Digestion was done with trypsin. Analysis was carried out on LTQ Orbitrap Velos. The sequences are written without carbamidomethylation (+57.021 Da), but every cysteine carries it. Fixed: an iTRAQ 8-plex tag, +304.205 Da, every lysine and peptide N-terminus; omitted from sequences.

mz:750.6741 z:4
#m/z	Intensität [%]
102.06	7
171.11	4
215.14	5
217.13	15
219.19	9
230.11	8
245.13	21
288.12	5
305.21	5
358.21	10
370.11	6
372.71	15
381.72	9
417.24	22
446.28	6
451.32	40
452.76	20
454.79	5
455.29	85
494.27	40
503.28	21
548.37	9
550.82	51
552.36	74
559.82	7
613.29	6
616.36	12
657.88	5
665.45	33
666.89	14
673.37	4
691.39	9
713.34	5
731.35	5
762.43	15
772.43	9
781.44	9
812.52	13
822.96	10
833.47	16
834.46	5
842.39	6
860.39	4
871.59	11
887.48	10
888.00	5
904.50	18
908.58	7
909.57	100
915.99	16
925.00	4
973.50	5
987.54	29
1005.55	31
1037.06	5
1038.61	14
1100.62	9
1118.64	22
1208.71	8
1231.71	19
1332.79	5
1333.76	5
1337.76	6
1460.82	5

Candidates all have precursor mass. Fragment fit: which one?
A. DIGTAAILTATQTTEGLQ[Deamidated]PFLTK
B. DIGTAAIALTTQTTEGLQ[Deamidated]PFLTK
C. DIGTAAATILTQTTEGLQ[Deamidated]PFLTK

DIGTAAATILTQTTEGLQ[Deamidated]PFLTK, choice C.

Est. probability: 98%
Assignments:
- 102.06: imm(E)
- 171.11: IG internal
- 215.14: TI internal
- 217.13: PF-CO internal
- 230.11: TQ internal
- 245.13: PF internal
- 288.12: TEG internal
- 305.21: intact tag
- 358.21: PFL internal
- 446.28: y(5)-H2O 2+
- 451.32: y(1)
- 455.29: y(5) 2+
- 552.36: y(2)
- 665.45: y(3)
- 673.37: b(4)-H2O
- 691.39: b(4)
- 762.43: b(5)
- 812.52: y(4)
- 833.47: b(6)
- 834.46: y(12) 2+
- 904.50: b(7)
- 909.57: y(5)
- 987.54: b(8)-H2O
- 1005.55: b(8)
- 1038.61: y(6)
- 1100.62: b(9)-H2O
- 1118.64: b(9)
- 1208.71: y(8)
- 1231.71: b(10)
- 1337.76: y(9)
- 1460.82: b(12)